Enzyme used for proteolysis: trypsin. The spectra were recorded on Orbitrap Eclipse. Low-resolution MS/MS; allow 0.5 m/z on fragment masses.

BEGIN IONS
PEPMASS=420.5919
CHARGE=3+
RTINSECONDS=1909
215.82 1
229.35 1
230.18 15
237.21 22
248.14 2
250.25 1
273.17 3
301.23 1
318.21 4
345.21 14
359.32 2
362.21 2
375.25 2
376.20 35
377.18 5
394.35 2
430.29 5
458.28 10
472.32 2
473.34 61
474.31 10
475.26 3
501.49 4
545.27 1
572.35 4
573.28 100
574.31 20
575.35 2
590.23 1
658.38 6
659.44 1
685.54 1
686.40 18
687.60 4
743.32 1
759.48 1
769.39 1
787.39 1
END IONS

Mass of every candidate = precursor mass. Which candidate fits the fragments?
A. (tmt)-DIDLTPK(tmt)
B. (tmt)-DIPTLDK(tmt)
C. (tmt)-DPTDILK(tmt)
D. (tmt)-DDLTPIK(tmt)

Option A.

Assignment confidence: 99%
Fragment matches: 376.20 = y1 | 473.34 = y2 | 237.21 = y2++ | 345.21 = b1 | 573.28 = b3 | 686.40 = b4 | 394.35 = b5++ | 430.29 = a2 | 458.28 = b2 or y6++ | 377.18 = y1 iso1 | 474.31 = y2 iso1